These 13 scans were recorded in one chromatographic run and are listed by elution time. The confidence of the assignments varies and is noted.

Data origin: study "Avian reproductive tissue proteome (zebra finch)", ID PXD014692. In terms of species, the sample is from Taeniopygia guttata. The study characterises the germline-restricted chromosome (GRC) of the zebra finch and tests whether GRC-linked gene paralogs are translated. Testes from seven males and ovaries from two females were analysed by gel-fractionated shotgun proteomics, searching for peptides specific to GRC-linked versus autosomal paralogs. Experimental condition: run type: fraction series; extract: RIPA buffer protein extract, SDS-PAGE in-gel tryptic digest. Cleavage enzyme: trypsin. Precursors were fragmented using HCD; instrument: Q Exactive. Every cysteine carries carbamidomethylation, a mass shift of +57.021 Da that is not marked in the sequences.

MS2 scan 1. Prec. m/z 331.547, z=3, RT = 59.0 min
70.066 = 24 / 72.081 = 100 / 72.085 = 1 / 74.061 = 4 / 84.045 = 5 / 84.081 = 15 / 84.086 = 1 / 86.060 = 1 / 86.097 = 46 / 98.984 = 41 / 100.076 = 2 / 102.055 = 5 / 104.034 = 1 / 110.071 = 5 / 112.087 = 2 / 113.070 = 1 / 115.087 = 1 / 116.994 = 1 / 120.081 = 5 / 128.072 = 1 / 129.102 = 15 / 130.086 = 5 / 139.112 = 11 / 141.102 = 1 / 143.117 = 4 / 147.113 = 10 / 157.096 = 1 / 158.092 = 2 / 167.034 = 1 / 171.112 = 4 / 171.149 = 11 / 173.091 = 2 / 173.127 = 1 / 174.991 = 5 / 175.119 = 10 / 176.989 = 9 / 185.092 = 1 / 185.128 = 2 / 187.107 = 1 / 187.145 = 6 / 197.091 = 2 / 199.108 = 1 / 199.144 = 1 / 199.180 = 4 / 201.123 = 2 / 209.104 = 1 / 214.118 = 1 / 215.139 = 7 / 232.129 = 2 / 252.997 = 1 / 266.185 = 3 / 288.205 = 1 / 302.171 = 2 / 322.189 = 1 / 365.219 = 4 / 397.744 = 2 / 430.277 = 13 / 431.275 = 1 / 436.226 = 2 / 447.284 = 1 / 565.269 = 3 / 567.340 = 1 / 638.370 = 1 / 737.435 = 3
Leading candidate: no peptide assigned

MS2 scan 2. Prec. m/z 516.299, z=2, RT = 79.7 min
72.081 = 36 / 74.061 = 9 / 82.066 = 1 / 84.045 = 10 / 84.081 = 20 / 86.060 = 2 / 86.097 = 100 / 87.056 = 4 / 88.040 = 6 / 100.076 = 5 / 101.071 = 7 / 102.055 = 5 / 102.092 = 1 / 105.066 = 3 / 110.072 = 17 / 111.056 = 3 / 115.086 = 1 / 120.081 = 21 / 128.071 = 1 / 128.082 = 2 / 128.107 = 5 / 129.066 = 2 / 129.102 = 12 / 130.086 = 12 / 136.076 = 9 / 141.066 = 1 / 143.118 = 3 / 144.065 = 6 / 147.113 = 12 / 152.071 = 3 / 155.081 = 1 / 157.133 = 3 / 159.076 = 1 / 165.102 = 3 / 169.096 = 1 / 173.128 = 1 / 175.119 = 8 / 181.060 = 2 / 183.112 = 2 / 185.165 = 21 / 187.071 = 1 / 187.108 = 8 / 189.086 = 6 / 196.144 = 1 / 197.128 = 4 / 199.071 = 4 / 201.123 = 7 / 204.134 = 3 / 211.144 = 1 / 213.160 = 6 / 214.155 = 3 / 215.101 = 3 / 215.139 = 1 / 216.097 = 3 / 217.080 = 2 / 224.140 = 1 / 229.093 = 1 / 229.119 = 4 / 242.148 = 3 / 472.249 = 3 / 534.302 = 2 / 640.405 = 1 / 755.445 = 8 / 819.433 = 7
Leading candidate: no peptide assigned

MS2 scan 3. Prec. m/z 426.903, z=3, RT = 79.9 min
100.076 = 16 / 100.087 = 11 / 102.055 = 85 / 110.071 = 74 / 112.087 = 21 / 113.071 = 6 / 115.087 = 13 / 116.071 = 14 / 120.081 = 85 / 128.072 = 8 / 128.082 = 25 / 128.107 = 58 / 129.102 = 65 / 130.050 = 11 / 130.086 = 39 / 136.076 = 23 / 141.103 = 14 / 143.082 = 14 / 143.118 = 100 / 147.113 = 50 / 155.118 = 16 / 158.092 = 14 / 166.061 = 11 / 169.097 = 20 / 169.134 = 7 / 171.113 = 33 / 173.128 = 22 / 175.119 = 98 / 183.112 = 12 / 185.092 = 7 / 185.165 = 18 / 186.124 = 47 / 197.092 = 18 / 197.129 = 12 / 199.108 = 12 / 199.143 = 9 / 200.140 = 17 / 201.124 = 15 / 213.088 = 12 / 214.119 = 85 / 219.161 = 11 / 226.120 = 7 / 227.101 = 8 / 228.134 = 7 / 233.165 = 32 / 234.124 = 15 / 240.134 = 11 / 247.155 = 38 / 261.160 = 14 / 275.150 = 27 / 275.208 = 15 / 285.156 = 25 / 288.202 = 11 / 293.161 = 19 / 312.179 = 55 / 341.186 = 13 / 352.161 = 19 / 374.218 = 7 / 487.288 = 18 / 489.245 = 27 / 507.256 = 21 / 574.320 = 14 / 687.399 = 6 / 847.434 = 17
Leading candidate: unidentified

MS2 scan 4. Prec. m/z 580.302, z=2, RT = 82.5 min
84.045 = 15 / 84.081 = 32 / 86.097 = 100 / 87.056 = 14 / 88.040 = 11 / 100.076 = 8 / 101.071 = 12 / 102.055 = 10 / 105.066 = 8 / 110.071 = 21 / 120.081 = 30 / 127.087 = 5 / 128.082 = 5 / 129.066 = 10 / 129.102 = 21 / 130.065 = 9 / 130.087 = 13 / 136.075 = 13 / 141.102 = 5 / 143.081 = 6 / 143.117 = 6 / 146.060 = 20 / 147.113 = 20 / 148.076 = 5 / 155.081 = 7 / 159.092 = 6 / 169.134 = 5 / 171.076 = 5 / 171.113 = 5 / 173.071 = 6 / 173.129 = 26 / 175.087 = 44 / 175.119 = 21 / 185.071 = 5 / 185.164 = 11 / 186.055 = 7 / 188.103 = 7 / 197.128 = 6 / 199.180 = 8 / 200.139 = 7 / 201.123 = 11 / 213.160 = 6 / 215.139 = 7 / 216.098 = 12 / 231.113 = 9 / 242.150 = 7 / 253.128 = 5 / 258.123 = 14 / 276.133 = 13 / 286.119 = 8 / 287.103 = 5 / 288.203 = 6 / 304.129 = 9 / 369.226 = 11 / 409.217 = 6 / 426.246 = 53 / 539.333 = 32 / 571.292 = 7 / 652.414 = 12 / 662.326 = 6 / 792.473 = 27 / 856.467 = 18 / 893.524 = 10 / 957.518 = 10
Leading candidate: no reliable match

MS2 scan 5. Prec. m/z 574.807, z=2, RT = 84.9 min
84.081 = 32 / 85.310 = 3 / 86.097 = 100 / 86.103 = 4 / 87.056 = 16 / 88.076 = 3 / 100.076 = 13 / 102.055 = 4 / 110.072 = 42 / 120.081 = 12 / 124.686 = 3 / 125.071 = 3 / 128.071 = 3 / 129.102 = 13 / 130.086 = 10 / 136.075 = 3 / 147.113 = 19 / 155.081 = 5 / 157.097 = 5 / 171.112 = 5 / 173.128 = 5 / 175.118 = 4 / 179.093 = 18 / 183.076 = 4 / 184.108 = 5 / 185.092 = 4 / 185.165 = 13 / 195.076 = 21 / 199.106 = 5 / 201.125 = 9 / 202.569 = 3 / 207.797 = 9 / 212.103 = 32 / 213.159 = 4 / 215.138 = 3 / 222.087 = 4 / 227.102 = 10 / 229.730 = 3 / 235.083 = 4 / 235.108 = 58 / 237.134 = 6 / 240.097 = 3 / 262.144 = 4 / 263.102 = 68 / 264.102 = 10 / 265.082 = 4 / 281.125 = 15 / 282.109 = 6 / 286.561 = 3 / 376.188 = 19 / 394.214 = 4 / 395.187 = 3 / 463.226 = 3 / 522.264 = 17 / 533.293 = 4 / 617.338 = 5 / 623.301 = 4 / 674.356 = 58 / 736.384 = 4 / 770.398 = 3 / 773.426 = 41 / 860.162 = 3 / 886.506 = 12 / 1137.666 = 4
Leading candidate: DFLVGNQLSR
Estimated probability: 0.75
Runners-up: another sequence or form (confidence 0.25)
Explained peaks:
84.081 = 32 "?" / 85.310 = 3 "?" / 86.097 = 100 "imm. L/I" / 86.103 = 4 "?" / 87.056 = 16 "imm. N" / 88.076 = 3 "?" / 100.076 = 13 "?" / 102.055 = 4 "?" / 110.072 = 42 "?" / 120.081 = 12 "imm. F" / 124.686 = 3 "?" / 125.071 = 3 "?" / 128.071 = 3 "?" / 129.102 = 13 "int VG-CO" / 130.086 = 10 "?" / 136.075 = 3 "?" / 147.113 = 19 "?" / 155.081 = 5 "?" / 157.097 = 5 "int VG" / 171.112 = 5 "?" / 173.128 = 5 "int LS-CO" / 175.118 = 4 "y1" / 179.093 = 18 "?" / 183.076 = 4 "?" / 184.108 = 5 "?" / 185.092 = 4 "?" / 185.165 = 13 "int LV-CO" / 195.076 = 21 "?" / 199.106 = 5 "?" / 201.125 = 9 "int LS" / 202.569 = 3 "?" / 207.797 = 9 "?" / 212.103 = 32 "?" / 213.159 = 4 "int LV" / 215.138 = 3 "?" / 222.087 = 4 "?" / 227.102 = 10 "?" / 229.730 = 3 "?" / 235.083 = 4 "?" / 235.108 = 58 "a2" / 237.134 = 6 "?" / 240.097 = 3 "?" / 262.144 = 4 "?" / 263.102 = 68 "b2" / 264.102 = 10 "?" / 265.082 = 4 "?" / 281.125 = 15 "?" / 282.109 = 6 "?" / 286.561 = 3 "?" / 376.188 = 19 "b3" / 394.214 = 4 "?" / 395.187 = 3 "?" / 463.226 = 3 "?" / 522.264 = 17 "?" / 533.293 = 4 "?" / 617.338 = 5 "y5" / 623.301 = 4 "?" / 674.356 = 58 "y6" / 736.384 = 4 "?" / 770.398 = 3 "?" / 773.426 = 41 "y7" / 860.162 = 3 "?" / 886.506 = 12 "y8" / 1137.666 = 4 "?"

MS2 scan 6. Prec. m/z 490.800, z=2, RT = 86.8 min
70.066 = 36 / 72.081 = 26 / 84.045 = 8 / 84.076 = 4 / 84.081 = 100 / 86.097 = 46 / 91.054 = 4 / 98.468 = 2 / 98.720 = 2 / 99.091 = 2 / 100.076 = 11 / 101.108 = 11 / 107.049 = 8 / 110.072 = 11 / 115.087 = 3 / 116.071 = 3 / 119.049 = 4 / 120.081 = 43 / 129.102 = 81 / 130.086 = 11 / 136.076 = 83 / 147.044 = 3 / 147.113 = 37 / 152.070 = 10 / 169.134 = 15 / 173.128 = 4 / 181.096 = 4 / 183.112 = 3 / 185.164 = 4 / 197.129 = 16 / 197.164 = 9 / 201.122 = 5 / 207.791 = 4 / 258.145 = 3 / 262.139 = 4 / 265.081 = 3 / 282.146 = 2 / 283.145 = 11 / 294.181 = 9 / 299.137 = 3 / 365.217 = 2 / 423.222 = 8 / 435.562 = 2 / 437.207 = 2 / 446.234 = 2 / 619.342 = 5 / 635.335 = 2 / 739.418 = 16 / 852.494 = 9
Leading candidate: not identified

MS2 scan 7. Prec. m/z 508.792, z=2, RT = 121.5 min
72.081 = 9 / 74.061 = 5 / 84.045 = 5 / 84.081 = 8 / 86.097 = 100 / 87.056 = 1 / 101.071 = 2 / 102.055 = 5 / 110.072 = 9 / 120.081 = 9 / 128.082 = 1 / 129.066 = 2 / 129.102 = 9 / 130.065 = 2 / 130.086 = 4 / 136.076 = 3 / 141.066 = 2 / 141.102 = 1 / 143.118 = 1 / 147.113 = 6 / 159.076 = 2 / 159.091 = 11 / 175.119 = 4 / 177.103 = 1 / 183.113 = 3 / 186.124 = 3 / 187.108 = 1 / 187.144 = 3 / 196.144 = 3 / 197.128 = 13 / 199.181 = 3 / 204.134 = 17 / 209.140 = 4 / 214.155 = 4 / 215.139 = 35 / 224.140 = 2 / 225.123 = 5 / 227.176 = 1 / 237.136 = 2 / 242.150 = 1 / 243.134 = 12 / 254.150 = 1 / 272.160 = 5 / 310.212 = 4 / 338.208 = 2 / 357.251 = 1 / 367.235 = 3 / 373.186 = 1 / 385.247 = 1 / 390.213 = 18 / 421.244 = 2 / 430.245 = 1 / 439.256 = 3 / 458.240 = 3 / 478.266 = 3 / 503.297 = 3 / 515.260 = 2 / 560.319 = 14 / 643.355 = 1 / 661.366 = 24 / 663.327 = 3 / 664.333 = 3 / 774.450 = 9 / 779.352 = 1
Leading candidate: ELLASLSQR
Estimated probability: 0.70
Runners-up: another sequence or form (confidence 0.30)
Explained peaks:
72.081 = 9 "?" / 74.061 = 5 "?" / 84.045 = 5 "imm. E-H2O" / 84.081 = 8 "?" / 86.097 = 100 "imm. L/I" / 87.056 = 1 "?" / 101.071 = 2 "imm. Q" / 102.055 = 5 "a1" / 110.072 = 9 "?" / 120.081 = 9 "?" / 128.082 = 1 "?" / 129.066 = 2 "?" / 129.102 = 9 "?" / 130.065 = 2 "?" / 130.086 = 4 "?" / 136.076 = 3 "?" / 141.066 = 2 "int AS-H2O" / 141.102 = 1 "?" / 143.118 = 1 "?" / 147.113 = 6 "?" / 159.076 = 2 "int AS" / 159.091 = 11 "?" / 175.119 = 4 "y1" / 177.103 = 1 "?" / 183.113 = 3 "?" / 186.124 = 3 "?" / 187.108 = 1 "?" / 187.144 = 3 "?" / 196.144 = 3 "?" / 197.128 = 13 "?" / 199.181 = 3 "int LL-CO" / 204.134 = 17 "?" / 209.140 = 4 "?" / 214.155 = 4 "?" / 215.139 = 35 "a2" / 224.140 = 2 "?" / 225.123 = 5 "b2-H2O" / 227.176 = 1 "int LL" / 237.136 = 2 "?" / 242.150 = 1 "?" / 243.134 = 12 "b2" / 254.150 = 1 "int LAS-H2O" / 272.160 = 5 "int LAS" / 310.212 = 4 "?" / 338.208 = 2 "b3-H2O" / 357.251 = 1 "?" / 367.235 = 3 "?" / 373.186 = 1 "y3-NH3" / 385.247 = 1 "int LLAS" / 390.213 = 18 "y3" / 421.244 = 2 "?" / 430.245 = 1 "?" / 439.256 = 3 "?" / 458.240 = 3 "?" / 478.266 = 3 "?" / 503.297 = 3 "y4" / 515.260 = 2 "?" / 560.319 = 14 "?" / 643.355 = 1 "y6-H2O" / 661.366 = 24 "y6" / 663.327 = 3 "?" / 664.333 = 3 "?" / 774.450 = 9 "y7" / 779.352 = 1 "?"

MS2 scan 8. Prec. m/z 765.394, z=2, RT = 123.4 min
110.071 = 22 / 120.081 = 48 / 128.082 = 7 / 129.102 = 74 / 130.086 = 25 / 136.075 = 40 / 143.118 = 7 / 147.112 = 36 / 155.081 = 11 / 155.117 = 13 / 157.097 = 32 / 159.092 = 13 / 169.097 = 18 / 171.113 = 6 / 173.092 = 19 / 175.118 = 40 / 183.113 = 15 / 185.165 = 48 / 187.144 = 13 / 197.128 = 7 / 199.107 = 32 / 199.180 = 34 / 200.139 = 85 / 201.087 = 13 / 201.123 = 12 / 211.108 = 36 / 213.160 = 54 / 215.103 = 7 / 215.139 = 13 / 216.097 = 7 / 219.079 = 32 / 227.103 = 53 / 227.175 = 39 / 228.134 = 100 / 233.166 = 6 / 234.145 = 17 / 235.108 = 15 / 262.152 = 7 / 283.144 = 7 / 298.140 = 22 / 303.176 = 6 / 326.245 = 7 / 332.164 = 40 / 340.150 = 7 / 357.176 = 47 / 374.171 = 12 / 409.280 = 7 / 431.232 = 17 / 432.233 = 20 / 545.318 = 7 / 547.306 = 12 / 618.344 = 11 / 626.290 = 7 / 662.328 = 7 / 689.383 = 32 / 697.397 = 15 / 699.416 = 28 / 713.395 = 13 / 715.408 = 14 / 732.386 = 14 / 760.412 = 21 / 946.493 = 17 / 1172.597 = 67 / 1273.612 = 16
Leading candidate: unassigned

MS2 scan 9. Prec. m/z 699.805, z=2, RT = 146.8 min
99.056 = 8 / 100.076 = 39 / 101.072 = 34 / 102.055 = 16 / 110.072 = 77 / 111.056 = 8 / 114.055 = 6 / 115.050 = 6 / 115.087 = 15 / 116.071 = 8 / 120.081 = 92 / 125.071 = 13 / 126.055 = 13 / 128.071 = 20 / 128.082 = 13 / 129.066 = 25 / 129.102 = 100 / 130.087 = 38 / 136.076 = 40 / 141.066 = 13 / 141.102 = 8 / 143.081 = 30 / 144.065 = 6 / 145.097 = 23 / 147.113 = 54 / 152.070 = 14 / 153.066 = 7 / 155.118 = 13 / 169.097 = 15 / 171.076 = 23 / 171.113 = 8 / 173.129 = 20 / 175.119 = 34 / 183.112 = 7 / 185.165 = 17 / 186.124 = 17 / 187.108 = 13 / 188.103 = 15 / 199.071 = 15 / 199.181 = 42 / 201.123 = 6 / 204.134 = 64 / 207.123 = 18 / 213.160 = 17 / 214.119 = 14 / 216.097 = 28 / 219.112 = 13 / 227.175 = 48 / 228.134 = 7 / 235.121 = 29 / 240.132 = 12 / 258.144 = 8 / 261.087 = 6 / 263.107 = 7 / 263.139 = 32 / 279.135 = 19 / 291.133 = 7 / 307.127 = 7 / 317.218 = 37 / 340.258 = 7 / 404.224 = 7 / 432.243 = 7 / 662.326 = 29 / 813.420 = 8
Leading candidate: no peptide assigned

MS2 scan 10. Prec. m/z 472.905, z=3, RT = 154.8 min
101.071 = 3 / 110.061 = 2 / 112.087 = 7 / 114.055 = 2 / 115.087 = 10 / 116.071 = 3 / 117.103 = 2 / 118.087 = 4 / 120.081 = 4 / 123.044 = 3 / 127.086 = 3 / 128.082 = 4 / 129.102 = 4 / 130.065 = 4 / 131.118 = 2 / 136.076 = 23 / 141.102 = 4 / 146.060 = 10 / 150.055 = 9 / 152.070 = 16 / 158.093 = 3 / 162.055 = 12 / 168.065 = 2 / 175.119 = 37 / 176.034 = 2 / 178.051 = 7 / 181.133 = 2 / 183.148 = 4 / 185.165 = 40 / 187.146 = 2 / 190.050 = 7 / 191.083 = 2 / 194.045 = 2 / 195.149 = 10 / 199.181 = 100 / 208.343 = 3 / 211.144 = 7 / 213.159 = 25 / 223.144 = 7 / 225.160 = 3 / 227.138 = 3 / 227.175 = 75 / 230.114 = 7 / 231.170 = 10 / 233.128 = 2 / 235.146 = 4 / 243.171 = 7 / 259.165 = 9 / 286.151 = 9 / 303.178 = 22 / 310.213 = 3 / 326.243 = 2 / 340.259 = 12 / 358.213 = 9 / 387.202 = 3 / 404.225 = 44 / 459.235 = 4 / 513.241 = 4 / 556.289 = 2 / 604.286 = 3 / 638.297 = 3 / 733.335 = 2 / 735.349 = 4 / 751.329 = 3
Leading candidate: none found

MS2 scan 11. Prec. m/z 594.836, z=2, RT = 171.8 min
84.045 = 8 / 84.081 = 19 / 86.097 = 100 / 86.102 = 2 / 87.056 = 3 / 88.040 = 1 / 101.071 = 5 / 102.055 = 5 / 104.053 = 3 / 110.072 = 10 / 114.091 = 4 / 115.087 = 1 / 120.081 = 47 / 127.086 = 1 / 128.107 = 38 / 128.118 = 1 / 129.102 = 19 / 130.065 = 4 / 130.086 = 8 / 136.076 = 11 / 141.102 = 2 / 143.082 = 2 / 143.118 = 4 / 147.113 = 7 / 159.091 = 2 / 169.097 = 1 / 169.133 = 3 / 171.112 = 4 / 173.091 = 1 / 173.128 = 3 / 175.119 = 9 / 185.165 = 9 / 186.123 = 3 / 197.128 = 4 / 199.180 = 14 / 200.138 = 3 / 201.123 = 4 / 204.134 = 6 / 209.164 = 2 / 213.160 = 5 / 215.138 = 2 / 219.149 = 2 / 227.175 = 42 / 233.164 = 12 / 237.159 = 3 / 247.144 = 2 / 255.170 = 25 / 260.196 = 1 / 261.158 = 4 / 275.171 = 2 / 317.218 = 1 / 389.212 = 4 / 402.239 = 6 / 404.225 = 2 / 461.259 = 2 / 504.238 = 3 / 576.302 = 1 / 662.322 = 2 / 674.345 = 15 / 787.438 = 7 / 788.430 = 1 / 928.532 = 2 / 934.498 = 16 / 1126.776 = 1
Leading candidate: none found

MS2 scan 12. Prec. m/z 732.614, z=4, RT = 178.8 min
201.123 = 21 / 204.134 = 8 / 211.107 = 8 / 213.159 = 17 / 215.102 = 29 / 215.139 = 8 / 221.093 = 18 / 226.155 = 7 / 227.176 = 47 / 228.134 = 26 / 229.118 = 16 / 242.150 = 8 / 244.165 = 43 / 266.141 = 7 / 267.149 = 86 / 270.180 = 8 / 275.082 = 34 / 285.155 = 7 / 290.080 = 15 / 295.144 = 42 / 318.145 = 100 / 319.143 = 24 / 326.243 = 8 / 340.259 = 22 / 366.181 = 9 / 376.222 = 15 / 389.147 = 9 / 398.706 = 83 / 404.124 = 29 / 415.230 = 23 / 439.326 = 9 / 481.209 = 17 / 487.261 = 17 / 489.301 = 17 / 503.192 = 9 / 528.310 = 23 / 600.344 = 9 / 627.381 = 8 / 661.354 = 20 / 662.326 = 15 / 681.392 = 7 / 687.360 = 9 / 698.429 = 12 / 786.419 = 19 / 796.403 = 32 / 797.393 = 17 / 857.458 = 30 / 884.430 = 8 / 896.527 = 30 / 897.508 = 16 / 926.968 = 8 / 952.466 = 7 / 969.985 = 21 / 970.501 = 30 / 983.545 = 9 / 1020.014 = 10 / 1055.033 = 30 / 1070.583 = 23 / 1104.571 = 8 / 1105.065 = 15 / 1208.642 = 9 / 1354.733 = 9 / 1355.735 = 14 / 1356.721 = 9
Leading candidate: unknown

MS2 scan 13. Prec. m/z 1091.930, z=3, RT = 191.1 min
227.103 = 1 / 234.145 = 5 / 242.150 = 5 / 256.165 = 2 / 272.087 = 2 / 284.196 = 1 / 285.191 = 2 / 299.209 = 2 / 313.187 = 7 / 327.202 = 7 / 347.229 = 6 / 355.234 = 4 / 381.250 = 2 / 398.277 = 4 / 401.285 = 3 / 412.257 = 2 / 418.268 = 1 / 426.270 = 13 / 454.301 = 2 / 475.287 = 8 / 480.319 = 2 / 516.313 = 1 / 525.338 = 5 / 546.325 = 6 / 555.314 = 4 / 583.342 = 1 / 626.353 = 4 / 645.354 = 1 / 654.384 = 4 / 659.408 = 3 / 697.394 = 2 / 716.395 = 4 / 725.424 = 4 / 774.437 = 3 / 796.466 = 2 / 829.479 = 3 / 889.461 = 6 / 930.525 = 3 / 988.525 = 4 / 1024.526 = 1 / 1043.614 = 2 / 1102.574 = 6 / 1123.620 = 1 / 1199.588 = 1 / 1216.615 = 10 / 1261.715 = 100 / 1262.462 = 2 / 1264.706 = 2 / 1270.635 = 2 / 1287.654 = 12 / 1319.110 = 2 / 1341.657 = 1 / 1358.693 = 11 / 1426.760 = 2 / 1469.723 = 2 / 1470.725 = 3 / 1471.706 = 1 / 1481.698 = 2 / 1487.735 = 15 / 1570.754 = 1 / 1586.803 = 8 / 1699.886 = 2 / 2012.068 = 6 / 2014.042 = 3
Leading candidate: unassigned